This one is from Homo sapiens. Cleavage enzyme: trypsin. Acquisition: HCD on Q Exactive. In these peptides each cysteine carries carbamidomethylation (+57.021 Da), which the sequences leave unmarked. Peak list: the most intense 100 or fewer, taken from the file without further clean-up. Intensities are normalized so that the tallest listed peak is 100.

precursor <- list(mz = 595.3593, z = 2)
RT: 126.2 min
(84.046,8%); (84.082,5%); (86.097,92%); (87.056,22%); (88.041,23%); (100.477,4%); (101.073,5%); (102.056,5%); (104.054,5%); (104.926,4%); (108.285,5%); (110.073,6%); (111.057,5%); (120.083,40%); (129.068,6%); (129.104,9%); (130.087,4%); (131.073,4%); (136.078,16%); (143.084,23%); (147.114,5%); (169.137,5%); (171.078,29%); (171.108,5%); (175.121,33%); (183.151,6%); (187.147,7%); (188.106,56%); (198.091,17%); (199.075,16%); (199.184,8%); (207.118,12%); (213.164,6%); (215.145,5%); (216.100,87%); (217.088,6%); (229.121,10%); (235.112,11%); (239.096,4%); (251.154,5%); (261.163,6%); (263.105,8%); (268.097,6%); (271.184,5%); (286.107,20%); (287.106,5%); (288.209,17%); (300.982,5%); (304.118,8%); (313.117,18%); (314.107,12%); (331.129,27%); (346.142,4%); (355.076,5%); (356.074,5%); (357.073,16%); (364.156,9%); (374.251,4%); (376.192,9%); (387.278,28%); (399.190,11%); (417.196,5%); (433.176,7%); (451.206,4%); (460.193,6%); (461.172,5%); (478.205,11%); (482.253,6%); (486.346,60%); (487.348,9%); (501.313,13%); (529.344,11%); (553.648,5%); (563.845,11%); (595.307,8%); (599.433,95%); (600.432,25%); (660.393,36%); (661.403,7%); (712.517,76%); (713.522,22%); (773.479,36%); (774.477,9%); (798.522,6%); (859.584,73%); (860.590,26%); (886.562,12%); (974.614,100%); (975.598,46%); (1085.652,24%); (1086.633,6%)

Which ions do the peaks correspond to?
175.121: y_1
288.209: y_2
387.278: y_3
486.346: y_4
599.433: y_5
712.517: y_6
859.584: y_7
974.614: y_8
216.100: b_2
331.129: b_3
198.091: b_2-H2O
199.075: b_2-NH3
313.117: b_3-H2O
460.193: b_4-H2O
461.172: b_4-NH3
87.056: a_1
188.106: a_2
213.164: internal LV
235.112: internal DF-CO
261.163: internal FL
263.105: internal DF
346.142: internal TDF-H2O
364.156: internal TDF
374.251: internal FLL
376.192: internal DFL
86.097: imm. L/I
88.041: imm. D
120.083: imm. F
487.348: y_4 13C
600.432: y_5 13C
713.522: y_6 13C
860.590: y_7 13C

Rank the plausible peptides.
  NTDFLLVVLR	almost certain, 99%

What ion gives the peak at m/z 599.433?
The peak at m/z 599.433 is the ion y_5, which here means the last 5 residues (LVVLR), charge 1+.